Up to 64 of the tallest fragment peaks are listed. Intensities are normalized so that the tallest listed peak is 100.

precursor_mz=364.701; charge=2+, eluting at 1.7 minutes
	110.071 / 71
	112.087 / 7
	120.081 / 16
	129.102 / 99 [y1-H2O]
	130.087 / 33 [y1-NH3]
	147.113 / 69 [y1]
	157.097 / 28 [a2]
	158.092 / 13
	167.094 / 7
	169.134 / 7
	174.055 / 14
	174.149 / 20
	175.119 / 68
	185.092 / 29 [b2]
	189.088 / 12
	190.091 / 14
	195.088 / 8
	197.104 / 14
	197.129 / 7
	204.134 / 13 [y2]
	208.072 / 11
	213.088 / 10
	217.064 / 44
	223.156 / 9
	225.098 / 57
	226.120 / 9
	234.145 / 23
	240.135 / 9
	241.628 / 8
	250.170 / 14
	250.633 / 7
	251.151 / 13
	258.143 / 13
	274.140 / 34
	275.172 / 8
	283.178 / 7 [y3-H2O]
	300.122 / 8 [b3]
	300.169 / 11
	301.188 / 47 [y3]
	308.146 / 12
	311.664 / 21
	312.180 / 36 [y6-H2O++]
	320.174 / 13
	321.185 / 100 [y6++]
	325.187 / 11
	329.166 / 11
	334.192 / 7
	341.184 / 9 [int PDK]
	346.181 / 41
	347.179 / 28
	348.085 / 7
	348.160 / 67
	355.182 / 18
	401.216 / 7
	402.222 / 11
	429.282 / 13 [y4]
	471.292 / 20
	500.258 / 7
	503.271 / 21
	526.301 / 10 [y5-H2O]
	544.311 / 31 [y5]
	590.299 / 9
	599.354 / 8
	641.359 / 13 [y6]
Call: SPDKPGK
Certainty: 99%
Mods: none | Chemical formula: C31H53N9O11 | Calculated monoisotopic mass: 727.3865 Da | Intensity explained: 38% | Cleavages seen: 6 of 6 | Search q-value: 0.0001

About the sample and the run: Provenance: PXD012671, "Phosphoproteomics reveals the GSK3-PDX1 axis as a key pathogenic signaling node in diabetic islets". Species listed for the study: Homo sapiens and Mus musculus. Digestion protease: trypsin. Recorded with HCD fragmentation (instrument: Q Exactive).